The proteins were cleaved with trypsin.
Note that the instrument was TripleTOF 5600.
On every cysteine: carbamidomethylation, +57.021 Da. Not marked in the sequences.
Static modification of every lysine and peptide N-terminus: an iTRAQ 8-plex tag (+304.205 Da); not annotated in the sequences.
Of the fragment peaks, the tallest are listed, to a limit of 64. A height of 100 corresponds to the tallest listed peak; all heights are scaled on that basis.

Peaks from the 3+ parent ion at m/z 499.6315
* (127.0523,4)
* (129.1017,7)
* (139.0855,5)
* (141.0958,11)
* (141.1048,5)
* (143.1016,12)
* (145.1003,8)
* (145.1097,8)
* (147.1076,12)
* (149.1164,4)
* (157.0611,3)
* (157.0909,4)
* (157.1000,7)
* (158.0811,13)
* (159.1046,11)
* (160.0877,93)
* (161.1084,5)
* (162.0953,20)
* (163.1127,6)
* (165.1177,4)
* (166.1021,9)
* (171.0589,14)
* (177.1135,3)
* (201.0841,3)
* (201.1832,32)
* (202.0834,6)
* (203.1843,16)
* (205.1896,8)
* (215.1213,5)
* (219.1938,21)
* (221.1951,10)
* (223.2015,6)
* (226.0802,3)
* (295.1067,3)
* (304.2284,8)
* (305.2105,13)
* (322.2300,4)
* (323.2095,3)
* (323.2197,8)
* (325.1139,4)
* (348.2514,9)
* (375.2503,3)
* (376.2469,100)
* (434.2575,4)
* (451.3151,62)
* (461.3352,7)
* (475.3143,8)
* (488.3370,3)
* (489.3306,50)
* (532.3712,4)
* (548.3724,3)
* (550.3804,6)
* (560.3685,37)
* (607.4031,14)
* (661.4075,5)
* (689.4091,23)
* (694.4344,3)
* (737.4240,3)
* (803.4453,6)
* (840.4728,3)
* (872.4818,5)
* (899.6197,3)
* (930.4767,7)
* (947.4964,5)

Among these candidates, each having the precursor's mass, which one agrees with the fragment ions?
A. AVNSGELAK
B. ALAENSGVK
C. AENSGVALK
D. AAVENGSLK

Result: B, ALAENSGVK. Looking at matched b and y ions, we get 3 for A, 10 for B, 2 for C and 2 for D.

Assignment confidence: 99%
Fragment annotation:
internal AE: 201.0841
whole tag: 305.2105
a(1): 348.2514
b(1): 376.2469
y(1): 451.3151
a(2): 461.3352
b(2): 489.3306
a(3): 532.3712
y(2): 550.3804
b(3): 560.3685
y(3): 607.4031
b(4): 689.4091
y(4): 694.4344
b(5): 803.4453
b(7)-NH3: 930.4767
b(7): 947.4964